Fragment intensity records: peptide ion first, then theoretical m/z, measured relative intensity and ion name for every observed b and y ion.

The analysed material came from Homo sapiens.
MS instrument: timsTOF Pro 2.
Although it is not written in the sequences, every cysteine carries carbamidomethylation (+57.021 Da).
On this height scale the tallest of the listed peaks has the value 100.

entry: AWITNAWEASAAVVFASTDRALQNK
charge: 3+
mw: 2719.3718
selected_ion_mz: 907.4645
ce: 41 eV
mz_values: [258.1237, 371.2078, 389.2143, 472.2554, 586.2984, 657.3355, 760.4150, 795.9335, 839.4496, 843.4148, 874.9681, 939.4894, 972.4574, 1032.5291, 1032.5432, 1043.4945, 1068.0476, 1103.5803, 1125.0691, 1175.5929, 1232.1350, 1250.6488, 1349.7172, 1371.6692, 1519.8228]
intensity_values: [51, 30, 27, 50, 32, 34, 49, 29, 34, 47, 33, 51, 47, 47, 37, 22, 32, 34, 100, 72, 62, 25, 4, 40, 27]
label: ["b2", "b3", "y3", "b4", "b5", "b6", "y14^2", "y15^2", "y16^2", "b7", "y17^2", "y18^2", "b8", "y19^2", "y9", "b9", "y20^2", "y10", "y21^2", "y22^2", "y23^2", "y11", "y12", "b13", "y14"]

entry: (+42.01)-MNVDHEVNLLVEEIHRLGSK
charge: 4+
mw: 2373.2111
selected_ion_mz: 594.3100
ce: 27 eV
mz_values: [280.6794, 288.1013, 291.1663, 349.2088, 384.6527, 387.1697, 404.2504, 405.7509, 434.1869, 470.2722, 491.2084, 502.1966, 534.7935, 547.7504, 560.3515, 584.3276, 639.2555, 640.8697, 653.8267, 697.4104, 697.4117, 754.4332, 768.2981, 803.9674, 810.4944, 839.4113, 867.3665, 868.4887, 937.0181, 939.5370, 981.4095, 994.5316, 1068.5796, 1094.4935, 1167.6481, 1207.5776, 1280.7321, 1606.9275]
intensity_values: [14, 14, 7, 10, 10, 11, 17, 11, 11, 19, 9, 9, 36, 26, 27, 100, 9, 77, 9, 53, 42, 26, 26, 11, 7, 5, 26, 8, 6, 14, 30, 11, 7, 24, 9, 6, 6, 1]
label: ["y5^2", "b2", "y3", "y6^2", "b6^2", "b3", "y4", "y7^2", "b7^2", "y8^2", "b8^2", "b4", "y9^2", "b9^2", "y5", "y10^2", "b5", "y11^2", "b11^2", "y6", "y12^2", "y13^2", "b6", "y14^2", "y7", "b14^2", "b7", "y15^2", "y16^2", "y8", "b8", "y17^2", "y9", "b9", "y10", "b10", "y11", "y14"]

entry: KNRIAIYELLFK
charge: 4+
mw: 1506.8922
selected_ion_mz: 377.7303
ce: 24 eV
mz_values: [294.1812, 348.7294, 399.2463, 407.2653, 520.3494, 583.3674, 696.4515, 859.5148, 988.5574, 1101.6415]
intensity_values: [37, 100, 65, 48, 45, 40, 28, 33, 24, 28]
label: ["y2", "b6^2", "b3", "y3", "y4", "b5", "b6", "b7", "b8", "b9"]

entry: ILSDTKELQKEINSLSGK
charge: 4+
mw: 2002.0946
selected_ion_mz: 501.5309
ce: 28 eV
mz_values: [429.2344, 491.2824, 552.3064, 673.3698, 718.4094, 737.4172, 847.4520, 900.4911, 975.5469, 1028.5623, 1345.7322]
intensity_values: [100, 53, 20, 89, 58, 71, 76, 62, 47, 46, 42]
label: ["b4", "y5", "y10^2", "y12^2", "y7", "y13^2", "y8", "b16^2", "y9", "b9", "y12"]